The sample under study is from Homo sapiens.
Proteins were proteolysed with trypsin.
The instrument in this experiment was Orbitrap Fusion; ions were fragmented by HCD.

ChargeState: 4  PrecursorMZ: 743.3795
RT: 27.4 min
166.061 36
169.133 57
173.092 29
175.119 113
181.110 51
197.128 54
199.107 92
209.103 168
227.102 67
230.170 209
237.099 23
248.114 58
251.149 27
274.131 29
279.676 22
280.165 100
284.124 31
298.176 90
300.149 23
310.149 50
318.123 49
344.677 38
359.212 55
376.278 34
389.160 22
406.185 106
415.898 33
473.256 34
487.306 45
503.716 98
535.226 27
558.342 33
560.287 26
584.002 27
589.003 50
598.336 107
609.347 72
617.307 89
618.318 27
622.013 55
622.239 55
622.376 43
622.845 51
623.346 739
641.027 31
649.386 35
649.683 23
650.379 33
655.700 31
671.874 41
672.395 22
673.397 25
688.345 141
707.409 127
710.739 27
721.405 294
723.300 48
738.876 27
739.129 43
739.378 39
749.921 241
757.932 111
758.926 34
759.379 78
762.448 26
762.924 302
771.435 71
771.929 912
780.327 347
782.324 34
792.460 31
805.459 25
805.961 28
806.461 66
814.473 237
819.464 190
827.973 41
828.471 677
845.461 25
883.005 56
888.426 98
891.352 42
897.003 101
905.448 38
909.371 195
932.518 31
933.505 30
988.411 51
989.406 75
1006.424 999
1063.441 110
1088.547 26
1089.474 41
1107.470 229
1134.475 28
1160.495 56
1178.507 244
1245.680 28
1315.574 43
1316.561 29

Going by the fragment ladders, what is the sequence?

The precursor m/z of 743.3795 at charge 4+ translates to a neutral mass of 2969.489 Da.

From the C-terminus, the y series, with water plus one proton (19.018) as its origin:
y1 175.119: +156.101 = R
y3 406.185: +231.066 = possibly A + C(+57.02) (order not shown)
y4 535.226: +129.041 = E
y(n) 780.327: +245.101 = possibly M + N (order not shown)
y(n) 909.371: +129.044 = E
y(n) 1006.424: +97.053 = P
y(n) 1107.470: +101.046 = T
y(n) 1178.507: +71.037 = A
y(n) 1315.574: +137.067 = H
Spacing between the final y ion and MH+: 1654.92 = an unread stretch

The b-ion series, read from the N-terminus, with a start of 1.007 (one proton):
b1 359.212: +358.205 = E with the terminal +229.16
b2 473.256: +114.044 = N
b3 560.287: +87.031 = S
b4 617.307: +57.020 = G
b5 688.345: +71.038 = A
b6 759.379: +71.034 = A
b7 888.426: +129.047 = E
b8 1245.680: +357.254 = K(+229.16)

Given the precursor mass, the b ion at 1245.680 and the y ion at 1315.574 break bonds that are 410.25 apart: an unread stretch

Reading, N- to C-terminus: (+229.16)-ENSGAAEK(+229.16)[410.25]HATPE[245.101]E[231.066]R (unresolved stretches are given as masses).

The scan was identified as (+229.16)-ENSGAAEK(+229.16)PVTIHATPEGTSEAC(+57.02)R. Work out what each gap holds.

- PVTI: calculated 410.253, observed 410.25
- GTS: calculated 245.101, observed 245.101
- AC(+57.02): calculated 231.068, observed 231.066
Calculated mass 2969.492 Da; observed 2969.489 Da.

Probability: 99%
Interpreted peaks:
- y1, 175.119
- y3, 406.185
- y4, 535.226
- y7, 780.327
- y8, 909.371
- y9, 1006.424
- y9^2, 503.716
- y10, 1107.470
- y11, 1178.507
- y12, 1315.574
- b1, 359.212
- b2, 473.256
- b3, 560.287
- b4, 617.307
- b5, 688.345
- b6, 759.379
- b7, 888.426
- b8, 1245.680
- b8^2, 623.346
- b9^2, 671.874
- b10^2, 721.405
- b11^2, 771.929
- b12^2, 828.471
- b13^2, 897.003
- b13^3, 598.336
- b14^2, 932.518
- b14^3, 622.013
- b15^3, 655.700
- y2-NH3, 318.123
- y3-NH3, 389.160
- y8-H2O, 891.352
- y9-H2O, 988.411
- y9-NH3, 989.406
- y11-H2O, 1160.495
- b11-H2O^2, 762.924
- b12-H2O^2, 819.464
- precursor-H2O^4, 738.876
- precursor-NH3^4, 739.129
- int. PV-CO, 169.133
- int. AT, 173.092
- int. PV, 197.128
- int. TP, 199.107
- int. HA, 209.103
- int. PE, 227.102
- int. IH, 251.149
- int. PVT-H2O, 280.165
- int. PEG, 284.124
- int. PVT, 298.176
- int. HAT, 310.149
- int. EK(+229.16), 487.306
- int. AEK(+229.16), 558.342
- cleaved tag, 230.170
- precursor-NH3^4+i, 739.378